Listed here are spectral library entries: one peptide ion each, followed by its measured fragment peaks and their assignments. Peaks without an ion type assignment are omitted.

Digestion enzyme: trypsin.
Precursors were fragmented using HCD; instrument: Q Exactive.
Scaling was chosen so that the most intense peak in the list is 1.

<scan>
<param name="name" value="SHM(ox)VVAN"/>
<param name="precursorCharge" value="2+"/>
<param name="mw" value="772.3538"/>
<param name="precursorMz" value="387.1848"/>
<peak_mz>110.072 133.061 187.072 204.099 225.099 227.103 372.134 443.212 471.202 570.274</peak_mz>
<y>0.34 1.00 0.26 0.22 0.26 0.10 0.45 0.10 0.55 0.15</y>
<label>"immonium H" "y1" "y2-NH3" "y2" "b2" "b4-H2O++" "b3" "a4" "b4" "b5"</label>
</scan>
Match confidence: 98%